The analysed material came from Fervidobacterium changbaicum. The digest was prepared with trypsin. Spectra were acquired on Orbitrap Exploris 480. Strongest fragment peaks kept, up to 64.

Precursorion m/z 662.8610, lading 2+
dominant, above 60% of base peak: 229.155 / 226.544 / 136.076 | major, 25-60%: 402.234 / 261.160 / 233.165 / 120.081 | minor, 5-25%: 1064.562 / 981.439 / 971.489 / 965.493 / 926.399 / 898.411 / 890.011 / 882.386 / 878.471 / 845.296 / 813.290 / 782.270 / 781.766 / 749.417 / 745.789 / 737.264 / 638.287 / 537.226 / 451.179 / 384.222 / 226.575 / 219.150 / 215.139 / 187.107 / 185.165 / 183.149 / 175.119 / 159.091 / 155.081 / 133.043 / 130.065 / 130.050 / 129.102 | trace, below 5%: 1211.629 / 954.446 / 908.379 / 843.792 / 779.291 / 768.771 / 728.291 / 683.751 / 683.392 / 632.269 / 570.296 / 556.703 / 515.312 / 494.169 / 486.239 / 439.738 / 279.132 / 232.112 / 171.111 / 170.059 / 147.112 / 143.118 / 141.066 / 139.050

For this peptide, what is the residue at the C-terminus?
It is lysine (K).

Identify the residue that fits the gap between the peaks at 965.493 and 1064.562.
A residue mass of 99.068, that of valine (V), matches the observed gap of 99.069.

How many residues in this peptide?
It has 12 residues.

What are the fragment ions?
147.112,y1 +K
402.234,y4 +PGT
749.417,y7 +YAL
439.738,y8 2+ +E
965.493,y9 +S
1064.562,y10 +V
1211.629,y11 +F
261.160,b2 +LF
129.102,y1-H2O
384.222,y4-H2O
233.165,a2
155.081,PG internal
187.107,VS internal
451.179,SEYA internal
120.081,immonium F
136.076,immonium Y

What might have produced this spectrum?
LFVSEYALPGTK (confidence 0.99)

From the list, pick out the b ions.
b2.

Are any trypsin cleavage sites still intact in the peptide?
Zero.